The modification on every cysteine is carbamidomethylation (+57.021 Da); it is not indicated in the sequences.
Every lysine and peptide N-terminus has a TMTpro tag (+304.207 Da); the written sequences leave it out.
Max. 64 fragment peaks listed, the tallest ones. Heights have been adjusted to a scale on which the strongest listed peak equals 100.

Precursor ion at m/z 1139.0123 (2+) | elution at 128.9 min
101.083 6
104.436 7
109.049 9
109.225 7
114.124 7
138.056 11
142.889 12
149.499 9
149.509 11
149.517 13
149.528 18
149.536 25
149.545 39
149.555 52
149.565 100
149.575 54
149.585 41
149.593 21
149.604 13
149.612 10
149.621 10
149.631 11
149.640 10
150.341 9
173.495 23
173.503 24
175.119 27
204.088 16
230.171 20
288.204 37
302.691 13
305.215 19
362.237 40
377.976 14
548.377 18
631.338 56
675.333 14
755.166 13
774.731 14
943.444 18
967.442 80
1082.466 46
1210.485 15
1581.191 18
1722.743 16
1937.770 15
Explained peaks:
175.119	y1
288.204	y2
305.215	cleaved tag
362.237	b1
631.338	b4
675.333	y5
967.442	y7
1082.466	y8
Suggested sequence: GPGDTSNFDDYEEEEIR (90%)
Modified residues: only the fixed ones
Precursor error: +2.6 ppm
Explained intensity: 30%
Backbone bonds with an ion: 7 of 16
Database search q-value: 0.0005
Source protein: cAMP-dependent protein kinase catalytic subunit alpha (Prkaca, P05132)
Position in protein: 321-337
Taxon: Mus musculus
Neutral mass: 2276.010 Da
Stretches of unproven order: P2-D4, T5-D9, Y11-E12

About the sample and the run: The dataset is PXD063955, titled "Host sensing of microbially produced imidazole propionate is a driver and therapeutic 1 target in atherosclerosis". The sample was obtained from Mus musculus. enzyme=trypsin. The spectra come from Orbitrap Fusion, and fragmentation was by HCD.